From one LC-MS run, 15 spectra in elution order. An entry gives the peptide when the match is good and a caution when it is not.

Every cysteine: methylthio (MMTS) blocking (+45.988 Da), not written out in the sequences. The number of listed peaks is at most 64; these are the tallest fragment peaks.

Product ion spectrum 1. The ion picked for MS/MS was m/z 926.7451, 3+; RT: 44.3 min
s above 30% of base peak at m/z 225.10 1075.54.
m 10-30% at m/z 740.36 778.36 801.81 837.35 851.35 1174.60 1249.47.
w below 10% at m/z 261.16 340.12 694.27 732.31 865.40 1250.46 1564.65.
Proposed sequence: HSDSYSDNETNHTNVPISSTGGTNNK with an M+2 precursor
Confidence: 0.90
Calculated monoisotopic mass: 2775.1968 Da; Share of listed intensity explained: 78%; Bonds covered: 9 of 25; Order not fixed by the main ion series: H1-S2, S4-N11, T13-N14, P16-I17, S19-N24, N25-K26
Annotated peaks: 225.10 -> b2+; 261.16 -> y2+; 340.12 -> b3+; 694.27 -> b12++; 778.36 -> y8+; 801.81 -> b14++; 851.35 -> b15++; 865.40 -> y9+; 1075.54 -> y11+; 1174.60 -> y12+; 1250.46 -> b11+

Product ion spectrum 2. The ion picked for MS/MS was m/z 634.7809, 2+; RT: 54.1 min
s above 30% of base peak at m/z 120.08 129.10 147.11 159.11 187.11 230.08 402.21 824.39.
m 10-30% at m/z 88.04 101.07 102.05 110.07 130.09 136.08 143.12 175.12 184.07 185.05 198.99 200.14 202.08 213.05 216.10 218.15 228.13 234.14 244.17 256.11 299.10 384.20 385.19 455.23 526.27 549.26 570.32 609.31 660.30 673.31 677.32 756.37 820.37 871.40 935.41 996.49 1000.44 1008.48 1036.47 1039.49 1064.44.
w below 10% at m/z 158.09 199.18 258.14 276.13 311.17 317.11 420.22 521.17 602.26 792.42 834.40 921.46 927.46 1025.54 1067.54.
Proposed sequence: NDSQFQEW(ox)AK
Confidence: 0.75
Annotated peaks: 88.04 -> immonium D; 101.07 -> immonium Q; 102.05 -> immonium E; 120.08 -> immonium F; 129.10 -> y1-H2O+; 130.09 -> y1-NH3+; 147.11 -> y1+; 200.14 -> y2-H2O+; 202.08 -> a2+; 213.05 -> b2-NH3+; 218.15 -> y2+; 230.08 -> b2+; 299.10 -> b3-H2O+; 317.11 -> b3+; 402.21 -> y3-H2O+; 420.22 -> y3+; 549.26 -> y4+; 660.30 -> y5-NH3+; 677.32 -> y5+; 824.39 -> y6+; 1039.49 -> y8+

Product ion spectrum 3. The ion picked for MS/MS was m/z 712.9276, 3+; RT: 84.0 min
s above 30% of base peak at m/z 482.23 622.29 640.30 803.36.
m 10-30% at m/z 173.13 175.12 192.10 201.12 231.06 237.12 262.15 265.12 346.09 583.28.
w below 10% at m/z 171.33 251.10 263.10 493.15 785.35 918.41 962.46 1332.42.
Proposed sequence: YTFDDDDDDDDYGTGYSR with an M+2 precursor
Confidence: 0.90
Calculated monoisotopic mass: 2133.7559 Da; Share of listed intensity explained: 84%; Bonds covered: 7 of 17; Order not fixed by the main ion series: Y1-T2, F3-D11, G15-Y16
Annotated peaks: 175.12 -> y1+; 231.06 -> int(DD); 237.12 -> a2+; 251.10 -> int(YS); 262.15 -> y2+; 263.10 -> int(FD); 265.12 -> b2+; 346.09 -> int(DDD); 482.23 -> y4+; 493.15 -> int(FDDD); 583.28 -> y5+; 622.29 -> y6-H2O+; 640.30 -> y6+; 785.35 -> y7-H2O+; 803.36 -> y7+

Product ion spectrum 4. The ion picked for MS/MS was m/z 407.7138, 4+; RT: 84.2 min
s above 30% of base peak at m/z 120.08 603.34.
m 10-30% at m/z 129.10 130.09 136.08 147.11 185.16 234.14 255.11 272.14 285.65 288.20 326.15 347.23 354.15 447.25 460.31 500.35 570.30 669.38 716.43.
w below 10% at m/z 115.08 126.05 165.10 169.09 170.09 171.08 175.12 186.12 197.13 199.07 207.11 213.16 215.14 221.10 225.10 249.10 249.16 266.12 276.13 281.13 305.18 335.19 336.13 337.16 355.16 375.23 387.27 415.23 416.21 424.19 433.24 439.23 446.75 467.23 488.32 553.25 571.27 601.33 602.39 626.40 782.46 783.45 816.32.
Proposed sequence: AQHSFFQLVHQGTK
Confidence: 0.99
Calculated monoisotopic mass: 1626.8267 Da; Share of listed intensity explained: 41%; Bonds covered: 9 of 13; Peptide ends: one end was not made by the enzyme; Order not fixed by the main ion series: A1-H3, F6-Q7, G12-T13
Annotated peaks: 120.08 -> immonium F; 129.10 -> y1-H2O+; 130.09 -> y1-NH3+; 147.11 -> y1+; 169.09 -> b3++; 285.65 -> y5++; 305.18 -> y3+; 335.19 -> y6++; 337.16 -> b3+; 415.23 -> y4-H2O+; 416.21 -> y4-NH3+; 424.19 -> b4+; 433.24 -> y4+; 446.75 -> y8-H2O++; 447.25 -> y8-NH3++; 553.25 -> b5-H2O+; 570.30 -> y5+; 571.27 -> b5+; 669.38 -> y6+; 782.46 -> y7+

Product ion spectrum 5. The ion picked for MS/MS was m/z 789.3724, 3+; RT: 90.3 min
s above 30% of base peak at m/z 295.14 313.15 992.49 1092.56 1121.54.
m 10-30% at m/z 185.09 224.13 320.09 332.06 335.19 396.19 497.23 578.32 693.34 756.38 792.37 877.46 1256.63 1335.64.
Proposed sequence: PSQTTQLAGM(ox)DVEDALDKDSTK
Confidence: 0.90
Calculated monoisotopic mass: 2365.0955 Da; Share of listed intensity explained: 82%; Bonds covered: 10 of 21; Peptide ends: one end was not made by the enzyme; Order not fixed by the main ion series: P1-S2, T4-L7, A8-M10, D11-V12, A15-L16, K18-D19, S20-K22
Annotated peaks: 185.09 -> b2+; 295.14 -> b3-H2O+; 313.15 -> b3+; 320.09 -> int(GM(ox)D); 335.19 -> y3+; 396.19 -> b4-H2O+; 497.23 -> b5-H2O+; 578.32 -> y5+; 693.34 -> y6+; 756.38 -> b7+; 877.46 -> y8+; 992.49 -> y9+; 1121.54 -> y10+; 1335.64 -> y12+

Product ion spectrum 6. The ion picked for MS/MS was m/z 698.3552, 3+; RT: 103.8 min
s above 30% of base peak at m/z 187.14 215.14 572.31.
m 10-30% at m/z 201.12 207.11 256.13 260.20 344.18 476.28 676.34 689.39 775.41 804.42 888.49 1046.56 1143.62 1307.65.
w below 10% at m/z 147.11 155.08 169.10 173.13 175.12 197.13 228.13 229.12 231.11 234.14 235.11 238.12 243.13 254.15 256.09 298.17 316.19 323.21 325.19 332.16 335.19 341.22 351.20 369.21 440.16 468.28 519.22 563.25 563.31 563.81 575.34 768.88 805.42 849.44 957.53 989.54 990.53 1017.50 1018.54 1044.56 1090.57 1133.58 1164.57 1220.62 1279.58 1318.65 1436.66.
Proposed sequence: TITLEVESSDTIDNVK(glut)SK
Confidence: 0.90
Calculated monoisotopic mass: 2092.0423 Da; Share of listed intensity explained: 41%; Bonds covered: 12 of 17; Order not fixed by the main ion series: T1-I2, L4-V6, T11-I12, V15-K16
Annotated peaks: 147.11 -> y1+; 187.14 -> a2+; 197.13 -> b2-H2O+; 215.14 -> b2+; 234.14 -> y2+; 298.17 -> b3-H2O+; 316.19 -> b3+; 344.18 -> int(TLE); 575.34 -> y4+; 689.39 -> y5+; 804.42 -> y6+; 1018.54 -> y8+; 1133.58 -> y9+; 1220.62 -> y10+; 1307.65 -> y11+; 1436.66 -> y12+

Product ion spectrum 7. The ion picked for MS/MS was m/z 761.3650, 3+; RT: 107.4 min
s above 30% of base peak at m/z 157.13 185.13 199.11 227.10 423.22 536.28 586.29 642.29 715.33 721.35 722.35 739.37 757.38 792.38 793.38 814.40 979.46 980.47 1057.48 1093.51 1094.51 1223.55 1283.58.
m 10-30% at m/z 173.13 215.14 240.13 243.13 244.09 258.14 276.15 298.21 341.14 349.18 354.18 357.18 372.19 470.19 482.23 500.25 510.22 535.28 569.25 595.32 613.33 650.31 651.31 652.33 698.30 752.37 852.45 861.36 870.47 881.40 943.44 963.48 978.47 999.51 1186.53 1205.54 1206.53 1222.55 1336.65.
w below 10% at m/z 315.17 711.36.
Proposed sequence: EK(gg)QIGSIEPENEVEYFEK
Confidence: 0.85
Calculated monoisotopic mass: 2281.0750 Da; Share of listed intensity explained: 40%; Bonds covered: 14 of 17; Order not fixed by the main ion series: E1-K2, G5-S6, E17-K18
Annotated peaks: 258.14 -> y2-H2O+; 276.15 -> y2+; 341.14 -> int(PEN); 354.18 -> b2-H2O+; 372.19 -> b2+; 423.22 -> y3+; 470.19 -> int(EPEN); 482.23 -> b3-H2O+; 500.25 -> b3+; 569.25 -> int(PENEV); 586.29 -> y4+; 595.32 -> b4-H2O+; 613.33 -> b4+; 642.29 -> y10++; 698.30 -> y5-NH3+; 715.33 -> y5+; 739.37 -> b6-H2O+; 757.38 -> b6+; 814.40 -> y6+; 852.45 -> b7-H2O+; 870.47 -> b7+; 943.44 -> y7+; 999.51 -> b8+; 1057.48 -> y8+; 1186.53 -> y9+; 1283.58 -> y10+

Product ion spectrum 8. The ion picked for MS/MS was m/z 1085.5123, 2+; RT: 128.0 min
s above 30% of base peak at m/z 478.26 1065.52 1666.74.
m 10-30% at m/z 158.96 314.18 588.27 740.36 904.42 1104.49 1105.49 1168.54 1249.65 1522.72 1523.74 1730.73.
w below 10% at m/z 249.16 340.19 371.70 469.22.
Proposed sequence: NKADSMASDAIPIDFDPYAK with an M+1 precursor
Confidence: 0.90
Calculated monoisotopic mass: 2168.0096 Da; Share of listed intensity explained: 62%; Bonds covered: 6 of 19; Order not fixed by the main ion series: N1-A3, D4-M6, A7-D9, A10-I11, P12-D14, F15-D16, P17-K20
Annotated peaks: 314.18 -> b3+; 478.26 -> y4+; 588.27 -> int(PIDFD); 740.36 -> y6+; 1065.52 -> y9+; 1104.49 -> b11+; 1249.65 -> y11+; 1522.72 -> y14+

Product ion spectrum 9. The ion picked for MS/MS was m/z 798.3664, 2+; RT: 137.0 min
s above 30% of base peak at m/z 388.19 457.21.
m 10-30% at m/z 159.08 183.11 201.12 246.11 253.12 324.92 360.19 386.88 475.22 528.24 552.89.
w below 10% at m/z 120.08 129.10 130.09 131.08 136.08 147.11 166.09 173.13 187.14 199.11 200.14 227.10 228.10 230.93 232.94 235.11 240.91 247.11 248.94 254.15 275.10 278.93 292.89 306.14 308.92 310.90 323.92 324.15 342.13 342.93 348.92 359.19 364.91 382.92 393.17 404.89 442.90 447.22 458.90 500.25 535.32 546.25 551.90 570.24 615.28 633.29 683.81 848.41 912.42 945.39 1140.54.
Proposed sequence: DLPEDIDM(ox)DLFQK with an M+1 precursor
Confidence: 0.70
Annotated peaks: 120.08 -> immonium F; 129.10 -> y1-H2O+; 130.09 -> y1-NH3+; 147.11 -> y1+; 201.12 -> a2+; 535.32 -> y4+; 570.24 -> b5+; 683.81 -> y11++; 912.42 -> y7+; 945.39 -> b8+; 1140.54 -> y9+

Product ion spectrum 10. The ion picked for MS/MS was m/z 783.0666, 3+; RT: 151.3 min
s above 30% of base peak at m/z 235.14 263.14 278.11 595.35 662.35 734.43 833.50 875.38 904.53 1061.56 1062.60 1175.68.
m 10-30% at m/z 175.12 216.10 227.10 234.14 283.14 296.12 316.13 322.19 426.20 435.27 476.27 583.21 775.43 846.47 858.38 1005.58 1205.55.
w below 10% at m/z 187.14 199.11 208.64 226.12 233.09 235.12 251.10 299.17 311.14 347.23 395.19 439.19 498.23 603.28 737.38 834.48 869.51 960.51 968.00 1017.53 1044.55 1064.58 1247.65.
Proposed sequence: VYYFQGGNNELGTAVGK(gg)LFR
Confidence: 0.90
Calculated monoisotopic mass: 2346.1757 Da; Share of listed intensity explained: 50%; Bonds covered: 11 of 19; Order not fixed by the main ion series: V1-Y2, F4-E10, G16-K17
Annotated peaks: 175.12 -> y1+; 235.14 -> a2+; 263.14 -> b2+; 283.14 -> int(YF-CO); 311.14 -> int(YF); 322.19 -> y2+; 426.20 -> b3+; 435.27 -> y3+; 734.43 -> y5+; 833.50 -> y6+; 904.53 -> y7+; 1005.58 -> y8+; 1062.60 -> y9+; 1175.68 -> y10+

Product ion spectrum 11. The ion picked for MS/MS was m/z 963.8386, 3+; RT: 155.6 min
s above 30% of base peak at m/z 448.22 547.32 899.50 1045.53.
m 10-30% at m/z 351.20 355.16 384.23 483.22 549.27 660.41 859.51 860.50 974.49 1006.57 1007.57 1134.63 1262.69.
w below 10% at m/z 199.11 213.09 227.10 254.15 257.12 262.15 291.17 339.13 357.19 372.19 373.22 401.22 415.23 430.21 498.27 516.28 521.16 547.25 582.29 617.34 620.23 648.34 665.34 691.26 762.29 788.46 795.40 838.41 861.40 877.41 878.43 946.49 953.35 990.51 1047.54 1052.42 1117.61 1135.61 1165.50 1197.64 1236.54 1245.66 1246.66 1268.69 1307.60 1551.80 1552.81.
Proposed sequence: KNNFIEDLAPEQQVQQFAQLPVGFK with an M+1 precursor
Confidence: 0.95
Calculated monoisotopic mass: 2887.4868 Da; Share of listed intensity explained: 44%; Bonds covered: 12 of 24; Order not fixed by the main ion series: K1-N3, F4-I5, E6-L8, P10-V14, P21-V22, G23-K25
Annotated peaks: 254.15 -> int(PVG); 351.20 -> y3+; 355.16 -> int(PEQ); 357.19 -> b3+; 401.22 -> int(PVGF); 483.22 -> int(PEQQ); 547.32 -> y5+; 582.29 -> int(PEQQV); 617.34 -> b5+; 660.41 -> y6+; 788.46 -> y7+; 859.51 -> y8+; 946.49 -> a8+; 974.49 -> b8+; 1006.57 -> y9+; 1007.57 -> y9+ 13C; 1045.53 -> b9+; 1117.61 -> y10-NH3+; 1134.63 -> y10+; 1245.66 -> y11-NH3+; 1246.66 -> y11-NH3+ 13C; 1262.69 -> y11+

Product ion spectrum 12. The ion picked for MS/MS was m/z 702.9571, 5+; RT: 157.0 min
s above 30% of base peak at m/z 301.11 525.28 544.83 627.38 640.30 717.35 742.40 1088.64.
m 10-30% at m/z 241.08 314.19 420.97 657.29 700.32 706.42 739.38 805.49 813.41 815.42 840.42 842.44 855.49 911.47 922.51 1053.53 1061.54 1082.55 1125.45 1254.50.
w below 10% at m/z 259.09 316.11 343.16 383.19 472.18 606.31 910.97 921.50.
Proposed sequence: VINDAFGIEEGLMTTVHSLTATQK(gg)TVDGPSHK
Confidence: 0.40
Annotated peaks: 301.11 -> int(NDA); 316.11 -> int(EEG); 343.16 -> int(IND); 525.28 -> y5+; 640.30 -> y6+; 700.32 -> b7-NH3+; 717.35 -> b7+; 739.38 -> y7+; 813.41 -> b8-NH3+; 840.42 -> y8+; 842.44 -> y15++; 910.97 -> y16++; 911.47 -> y16++ 13C; 1061.54 -> y19++; 1082.55 -> y9+

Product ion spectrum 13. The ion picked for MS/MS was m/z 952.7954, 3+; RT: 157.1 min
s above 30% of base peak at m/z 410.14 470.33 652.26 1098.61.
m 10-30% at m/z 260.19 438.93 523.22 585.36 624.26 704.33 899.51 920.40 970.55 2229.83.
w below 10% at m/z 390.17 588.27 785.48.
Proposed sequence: FDM(ox)LEPGLSSFDTDSVGAANSLDPLLK with an M+1 precursor
Confidence: 0.90
Calculated monoisotopic mass: 2854.3583 Da; Share of listed intensity explained: 87%; Bonds covered: 10 of 26; Order not fixed by the main ion series: F1-M3, P6-V16, G17-A18, S21-L22, P24-L25, L26-K27
Annotated peaks: 260.19 -> y2+; 390.17 -> int(M(ox)LE); 410.14 -> b3+; 470.33 -> y4+; 523.22 -> b4+; 585.36 -> y5+; 588.27 -> b5-CH4SO+; 624.26 -> a5+; 652.26 -> b5+; 785.48 -> y7+; 899.51 -> y8+; 970.55 -> y9+; 1098.61 -> y11+

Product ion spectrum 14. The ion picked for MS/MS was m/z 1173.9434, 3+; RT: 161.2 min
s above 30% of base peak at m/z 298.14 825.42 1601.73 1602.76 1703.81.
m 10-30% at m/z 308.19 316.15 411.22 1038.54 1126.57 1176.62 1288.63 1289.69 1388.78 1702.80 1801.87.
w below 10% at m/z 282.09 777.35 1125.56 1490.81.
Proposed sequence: DLSLPPLPITISQDNIVTPSEYSNVPYQYVR with an M+1 precursor
Confidence: 0.90
Calculated monoisotopic mass: 3517.7981 Da; Share of listed intensity explained: 67%; Bonds covered: 8 of 30; Order not fixed by the main ion series: D1-S3, L4-D14, N15-I16, T18-E21, N24-V25, P26-R31
Annotated peaks: 298.14 -> b3-H2O+; 308.19 -> int(LPP); 316.15 -> b3+; 411.22 -> b4-H2O+; 825.42 -> y6+; 1038.54 -> y8+; 1125.56 -> y9+; 1126.57 -> y9+ 13C; 1288.63 -> y10+; 1490.81 -> b14+; 1702.80 -> y14+; 1703.81 -> y14+ 13C; 1801.87 -> y15+

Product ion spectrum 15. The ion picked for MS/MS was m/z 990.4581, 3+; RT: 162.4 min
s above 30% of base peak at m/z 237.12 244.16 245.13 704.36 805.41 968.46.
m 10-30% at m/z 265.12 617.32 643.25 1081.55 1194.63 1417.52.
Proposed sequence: TYYPCTPVDSEDPLFLLYTSGSTGAPK with an M+1 precursor
Confidence: 0.90
Calculated monoisotopic mass: 2967.3558 Da; Share of listed intensity explained: 94%; Bonds covered: 9 of 26; Order not fixed by the main ion series: T1-Y2, Y3-D12, P13-F15, G21-A25, P26-K27
Annotated peaks: 237.12 -> a2+; 244.16 -> y2+; 265.12 -> b2+; 617.32 -> y7+; 643.25 -> int(PVDSED); 704.36 -> y8+; 805.41 -> y9+; 968.46 -> y10+; 1081.55 -> y11+; 1194.63 -> y12+; 1417.52 -> b12+

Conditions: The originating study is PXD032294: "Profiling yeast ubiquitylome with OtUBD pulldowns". Species: Saccharomyces cerevisiae. Sample conditions: material: whole cell lysate, affinity pulldown eluate; medium: YPD; time: mid-exponential phase. Enzymatic digestion was performed using trypsin. Note that the instrument was Q Exactive.